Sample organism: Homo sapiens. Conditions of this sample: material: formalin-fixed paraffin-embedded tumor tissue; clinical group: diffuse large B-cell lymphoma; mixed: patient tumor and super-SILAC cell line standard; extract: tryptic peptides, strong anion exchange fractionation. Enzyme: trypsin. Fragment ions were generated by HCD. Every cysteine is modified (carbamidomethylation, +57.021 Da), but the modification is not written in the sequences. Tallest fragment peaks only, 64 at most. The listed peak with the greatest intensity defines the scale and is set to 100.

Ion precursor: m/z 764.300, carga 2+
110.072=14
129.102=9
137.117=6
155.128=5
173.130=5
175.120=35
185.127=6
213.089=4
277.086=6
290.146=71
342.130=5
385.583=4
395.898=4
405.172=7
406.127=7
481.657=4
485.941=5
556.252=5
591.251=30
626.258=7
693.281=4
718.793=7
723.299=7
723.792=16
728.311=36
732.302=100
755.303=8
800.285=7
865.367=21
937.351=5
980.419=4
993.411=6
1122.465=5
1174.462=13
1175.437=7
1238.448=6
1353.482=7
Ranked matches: {"M[Oxidation]EEEQHHWDDR": "almost certain, 99%"}
Modified residues: oxidation on M1 | Elemental formula: C62H86N20O24S | Calculated monoisotopic mass: 1526.5845 Da | Backbone bonds with an ion: 8 of 10 | From protein: Zinc finger RNA-binding protein (ZFR, Q96KR1) | Protein positions: 671-681 | Taxon: Homo sapiens | Stretches of unproven order: M1-E2, E4-Q5
Peak assignments:
* 110.07 = imm(H)
* 175.12 = y1
* 277.09 = b2
* 290.15 = y2
* 342.13 = b3-CH4SO
* 405.17 = y3
* 406.13 = b3
* 591.25 = y4
* 626.26 = y9^2+
* 728.31 = y5
* 732.30 = p-CH4SO^2+
* 755.30 = p-H2O^2+
* 800.29 = b6
* 865.37 = y6
* 937.35 = b7
* 1122.47 = y8
* 1238.45 = b9
* 1353.48 = b10